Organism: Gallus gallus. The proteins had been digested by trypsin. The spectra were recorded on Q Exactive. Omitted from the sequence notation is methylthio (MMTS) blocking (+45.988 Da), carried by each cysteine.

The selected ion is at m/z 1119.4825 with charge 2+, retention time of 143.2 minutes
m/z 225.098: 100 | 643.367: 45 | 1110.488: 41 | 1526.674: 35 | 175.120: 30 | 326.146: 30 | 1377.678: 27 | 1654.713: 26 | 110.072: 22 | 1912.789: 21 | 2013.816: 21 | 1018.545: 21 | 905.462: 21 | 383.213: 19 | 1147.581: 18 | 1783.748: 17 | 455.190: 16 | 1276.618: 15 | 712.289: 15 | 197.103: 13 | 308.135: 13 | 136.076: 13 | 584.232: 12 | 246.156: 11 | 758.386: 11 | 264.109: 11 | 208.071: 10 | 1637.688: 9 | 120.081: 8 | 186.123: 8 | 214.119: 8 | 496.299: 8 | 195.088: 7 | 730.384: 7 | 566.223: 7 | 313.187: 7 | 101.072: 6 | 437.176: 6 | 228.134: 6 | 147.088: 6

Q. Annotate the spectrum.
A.
175.120	y1
246.156	y2
383.213	y3
496.299	y4
643.367	y5
758.386	y6
905.462	y7
1018.545	y8
1147.581	y9
1276.618	y10
1377.678	y11
1526.674	y12
1654.713	y13
1783.748	y14
1912.789	y15
225.098	b2
326.146	b3
455.190	b4
584.232	b5
712.289	b6
1637.688	y13-NH3
308.135	b3-H2O
437.176	b4-H2O
566.223	b5-H2O
197.103	a2
1110.488	precursor-H2O^2+
101.072	immonium Q
110.072	immonium H
120.081	immonium F

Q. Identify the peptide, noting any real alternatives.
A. SHTEEQCTEELFDFLHAR
Confidence: high, 99%
Competing matches: n/a

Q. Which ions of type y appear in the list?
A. y1, y2, y3, y4, y5, y6, y7, y8, y9, y10, y11, y12, y13, y14 and y15.

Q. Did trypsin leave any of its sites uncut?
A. There are none.

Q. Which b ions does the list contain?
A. b2, b3, b4, b5 and b6.

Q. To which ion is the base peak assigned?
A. That's b2 at m/z 225.098, in other words the first 2 residues (SH), charge 1+.